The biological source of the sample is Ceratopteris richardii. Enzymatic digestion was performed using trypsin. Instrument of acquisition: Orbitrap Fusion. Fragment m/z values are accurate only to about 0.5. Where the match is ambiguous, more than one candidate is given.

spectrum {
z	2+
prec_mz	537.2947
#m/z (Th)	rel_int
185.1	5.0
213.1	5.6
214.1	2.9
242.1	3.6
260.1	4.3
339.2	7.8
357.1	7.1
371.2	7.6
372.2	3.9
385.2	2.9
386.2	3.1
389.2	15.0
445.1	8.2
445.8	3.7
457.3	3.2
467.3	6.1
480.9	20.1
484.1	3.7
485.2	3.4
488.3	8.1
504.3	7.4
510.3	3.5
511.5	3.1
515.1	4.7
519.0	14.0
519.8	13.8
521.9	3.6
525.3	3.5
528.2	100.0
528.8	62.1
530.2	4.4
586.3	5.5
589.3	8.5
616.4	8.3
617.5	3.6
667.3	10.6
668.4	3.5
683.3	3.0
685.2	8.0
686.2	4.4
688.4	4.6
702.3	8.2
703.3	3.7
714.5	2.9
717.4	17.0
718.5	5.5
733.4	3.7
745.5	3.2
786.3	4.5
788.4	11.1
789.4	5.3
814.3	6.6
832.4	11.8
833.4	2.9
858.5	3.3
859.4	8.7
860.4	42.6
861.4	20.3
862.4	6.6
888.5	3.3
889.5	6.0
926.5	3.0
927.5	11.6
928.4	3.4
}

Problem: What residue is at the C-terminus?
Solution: Lysine [K].

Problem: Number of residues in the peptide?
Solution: 10 residues long.

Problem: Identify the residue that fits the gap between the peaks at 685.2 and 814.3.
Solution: Difference 129.1, in line with glutamate (E) (residue mass 129.0).

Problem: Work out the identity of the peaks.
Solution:
y2	260.1
y3	389.2
y4	488.3
y5	589.3
y6	717.4
y7	788.4
y8	889.5
y8++	445.1
y9++	480.9
b2	185.1
b4	357.1
b6	586.3
b7	685.2
b8	814.3
b9	927.5
y3-H2O	371.2
b4-H2O	339.2
b7-H2O	667.3
a8	786.3
precursor-H2O++	528.2
b7 isotope	686.2
y6 isotope	718.5
y7 isotope	789.4
b9 isotope	928.4

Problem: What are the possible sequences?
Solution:
#1 (ac)-AATAQTVELK (almost certain, 99%)

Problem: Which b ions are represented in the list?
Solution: b2, b4, b6, b7, b8 and b9.